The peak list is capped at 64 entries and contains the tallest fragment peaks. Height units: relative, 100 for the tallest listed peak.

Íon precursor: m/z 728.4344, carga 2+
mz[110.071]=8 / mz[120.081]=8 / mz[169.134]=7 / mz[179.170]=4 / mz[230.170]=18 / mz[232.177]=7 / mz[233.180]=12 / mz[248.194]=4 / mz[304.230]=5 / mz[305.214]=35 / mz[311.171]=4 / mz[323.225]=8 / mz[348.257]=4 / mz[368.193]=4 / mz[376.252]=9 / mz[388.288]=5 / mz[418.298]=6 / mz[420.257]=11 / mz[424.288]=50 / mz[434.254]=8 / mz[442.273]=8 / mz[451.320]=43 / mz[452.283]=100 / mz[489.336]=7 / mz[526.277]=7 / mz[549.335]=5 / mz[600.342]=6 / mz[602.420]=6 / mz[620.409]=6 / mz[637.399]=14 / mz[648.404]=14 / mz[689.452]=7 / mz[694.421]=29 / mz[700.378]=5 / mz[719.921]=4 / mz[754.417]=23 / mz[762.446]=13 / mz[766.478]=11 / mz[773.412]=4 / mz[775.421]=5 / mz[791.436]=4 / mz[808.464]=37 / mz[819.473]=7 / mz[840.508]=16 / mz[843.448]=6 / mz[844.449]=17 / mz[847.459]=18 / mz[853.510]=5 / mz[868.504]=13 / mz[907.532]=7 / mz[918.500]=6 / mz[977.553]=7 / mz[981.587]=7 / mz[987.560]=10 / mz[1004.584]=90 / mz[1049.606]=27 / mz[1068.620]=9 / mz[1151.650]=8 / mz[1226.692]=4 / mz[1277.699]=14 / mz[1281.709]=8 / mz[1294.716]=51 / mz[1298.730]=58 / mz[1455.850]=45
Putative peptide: (tmtpro)-FPVNGWK(tmtpro)
Probability correct: 0.99
Other candidates: none close
Theoretical neutral mass: 1454.8531 Da
Precursor mass error: +0.8 ppm
Backbone bonds with an ion: 6 of 6
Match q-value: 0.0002
Protein match: phosphatidylinositol-3,5-bisphosphate 3-phosphatase (Mtmr1, A0A8I5Y1D5)
Position in protein: 246-252
Organism: Rattus norvegicus
Precursor neutral mass: 1454.854 Da
Order not fixed by the main ion series: none
Marked peaks:
immonium F 120.081
tag ion 305.214
int(PVN) 311.171
int(PVNG) 368.193
a1 424.288
y1 451.320
b1 452.283
b2 549.335
a3 620.409
y2 637.399
b3 648.404
y3 694.421
precursor-NH3++ 719.921
b4 762.446
y4-NH3 791.436
y4 808.464
b5 819.473
y5 907.532
y6-NH3 987.560
y6 1004.584

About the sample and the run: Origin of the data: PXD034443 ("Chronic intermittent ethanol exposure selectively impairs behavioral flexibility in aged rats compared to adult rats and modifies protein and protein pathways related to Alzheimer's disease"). The sample material stems from Rattus norvegicus. Peptides were generated by digestion with trypsin. Acquisition instrument: Q Exactive HF.